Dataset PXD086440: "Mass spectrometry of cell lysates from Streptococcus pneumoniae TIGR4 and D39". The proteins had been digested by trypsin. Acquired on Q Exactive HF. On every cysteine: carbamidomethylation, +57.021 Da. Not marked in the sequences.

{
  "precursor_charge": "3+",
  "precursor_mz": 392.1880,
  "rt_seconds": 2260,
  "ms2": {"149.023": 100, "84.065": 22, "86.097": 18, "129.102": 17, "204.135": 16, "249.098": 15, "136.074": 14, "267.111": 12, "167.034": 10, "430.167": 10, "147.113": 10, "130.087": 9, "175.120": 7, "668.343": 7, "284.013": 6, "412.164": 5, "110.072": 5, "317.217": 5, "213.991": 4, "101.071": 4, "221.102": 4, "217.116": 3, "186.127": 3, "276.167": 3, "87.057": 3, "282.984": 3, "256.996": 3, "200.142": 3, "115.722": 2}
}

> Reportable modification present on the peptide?
No, none to report.

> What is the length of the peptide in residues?
10 residues.

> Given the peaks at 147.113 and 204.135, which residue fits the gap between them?
Difference 57.022, in line with glycine (G) (residue mass 57.021).

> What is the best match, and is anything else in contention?
EHYADQNIGK (confident)

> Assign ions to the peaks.
imm L/I 86.097, y1-H2O 129.102, y2 204.135, b2-H2O 249.098, imm Y 136.074, b2 267.111, b3 430.167, y1 147.113, y1-NH3 130.087, b3-H2O 412.164, imm H 110.072, y3 317.217, imm Q 101.071, imm N 87.057

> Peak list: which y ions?
y1, y2 and y3.

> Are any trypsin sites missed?
It has none.